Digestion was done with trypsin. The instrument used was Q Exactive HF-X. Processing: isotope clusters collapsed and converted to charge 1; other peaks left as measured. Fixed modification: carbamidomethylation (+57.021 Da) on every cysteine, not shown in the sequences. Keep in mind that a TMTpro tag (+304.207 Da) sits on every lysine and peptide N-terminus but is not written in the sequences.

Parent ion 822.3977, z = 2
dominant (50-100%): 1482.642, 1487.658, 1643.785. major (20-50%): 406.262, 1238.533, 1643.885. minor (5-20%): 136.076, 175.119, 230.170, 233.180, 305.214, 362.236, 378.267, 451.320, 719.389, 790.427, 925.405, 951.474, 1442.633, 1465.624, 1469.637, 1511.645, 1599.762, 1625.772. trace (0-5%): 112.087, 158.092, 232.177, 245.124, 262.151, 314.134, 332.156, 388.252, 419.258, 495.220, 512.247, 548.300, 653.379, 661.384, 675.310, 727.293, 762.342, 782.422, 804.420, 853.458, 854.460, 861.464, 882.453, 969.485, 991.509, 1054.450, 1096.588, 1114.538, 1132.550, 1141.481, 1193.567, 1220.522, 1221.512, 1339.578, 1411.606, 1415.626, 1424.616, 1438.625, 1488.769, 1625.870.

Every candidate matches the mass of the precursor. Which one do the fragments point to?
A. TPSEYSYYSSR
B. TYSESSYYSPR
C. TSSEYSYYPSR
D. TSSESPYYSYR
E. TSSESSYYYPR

Option A.

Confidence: very strong, 99%
Peaks accounted for: R-NH3 immonium (112.087) | Y immonium (136.076) | y1-NH3 (158.092) | y1 (175.119) | y2-NH3 (245.124) | y2 (262.151) | cleaved tag (305.214) | int(PSE) (314.134) | y3-NH3 (332.156) | a1 (378.267) | b1 (406.262) | y4-NH3 (495.220) | y4 (512.247) | y5 (675.310) | b4 (719.389) | int(PSEYSY) (727.293) | y6 (762.342) | a5 (854.460) | b5 (882.453) | y7 (925.405) | b6-H2O (951.474) | b6 (969.485) | y8 (1054.450) | b7-H2O (1114.538) | b7 (1132.550) | y9 (1141.481) | y10-H2O (1220.522) | y10-NH3 (1221.512) | y10 (1238.533) | prec (1643.785)